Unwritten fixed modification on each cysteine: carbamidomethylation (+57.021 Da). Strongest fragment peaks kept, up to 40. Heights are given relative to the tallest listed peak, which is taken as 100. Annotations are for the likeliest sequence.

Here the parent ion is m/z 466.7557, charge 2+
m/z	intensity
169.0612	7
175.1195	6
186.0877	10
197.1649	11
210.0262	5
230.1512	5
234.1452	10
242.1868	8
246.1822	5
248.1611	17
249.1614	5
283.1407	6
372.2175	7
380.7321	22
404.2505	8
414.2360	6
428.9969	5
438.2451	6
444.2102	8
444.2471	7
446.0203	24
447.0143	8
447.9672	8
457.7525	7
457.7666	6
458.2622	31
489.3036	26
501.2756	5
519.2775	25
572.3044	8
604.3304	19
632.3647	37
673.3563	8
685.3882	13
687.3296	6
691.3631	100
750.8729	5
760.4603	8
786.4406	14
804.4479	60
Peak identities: 246.1822 y2, 404.2505 y4, 519.2775 y5, 632.3647 y6, 760.4603 y7, 380.7321 y7++, 438.2451 y8++, 414.2360 b4, 687.3296 b7, 372.2175 y7-NH3++, 283.1407 b3-H2O, 457.7525 p-H2O++
Sequences that fit:
* GDKLDASVK (near certain, 99%)
Chemical formula: C39H69N11O15
Monoisotopic mass: 931.4975 Da
Error: -0.7 ppm
Share of listed intensity explained: 25%
Cleavages seen: 6 of 8
Source protein: Uncharacterized protein (CHLRE_01g013700v5, A8HPF4)
Protein positions: 53-61
Species: Chlamydomonas reinhardtii
Neutral mass: 931.497 Da
Order not shown by the fragments: A6-S7, V8-K9

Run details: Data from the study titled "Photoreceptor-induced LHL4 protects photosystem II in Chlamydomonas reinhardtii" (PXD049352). The sample was sourced from Chlamydomonas reinhardtii. The peptides come from proteins digested with trypsin. Analysis was carried out on Orbitrap Exploris 480.